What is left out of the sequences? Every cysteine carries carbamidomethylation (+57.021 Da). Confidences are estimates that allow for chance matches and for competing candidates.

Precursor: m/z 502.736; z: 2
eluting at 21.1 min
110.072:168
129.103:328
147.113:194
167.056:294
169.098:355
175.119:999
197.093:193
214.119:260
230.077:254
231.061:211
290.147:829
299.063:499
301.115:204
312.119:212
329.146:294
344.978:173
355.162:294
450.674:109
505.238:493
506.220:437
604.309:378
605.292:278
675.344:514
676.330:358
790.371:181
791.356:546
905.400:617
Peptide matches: {"VNDAVTN[Deamidated]DR": 0.98}
Modifications: deamidation on N7
Calculated mass: 1003.4571 Da
Matched intensity: 59%
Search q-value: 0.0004
Measured neutral mass: 1003.457 Da
Labelled peaks:
- y1, 175.12
- y2, 290.15
- y8, 905.40
- y7, 791.36
- y4, 506.22
- y6, 676.33
- b3, 329.15
- y5, 605.29
- b2, 214.12
- int ND, 230.08
- b3-NH3, 312.12
- int N[Deamidated]D, 231.06
- int NDA, 301.12
- b2-NH3, 197.09

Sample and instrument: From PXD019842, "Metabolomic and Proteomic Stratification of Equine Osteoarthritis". Material from Equus caballus was analysed. The sample: material: synovial fluid; extract: ProteoMiner depleted. Proteolysis was carried out with trypsin. Which instrument? Q Exactive.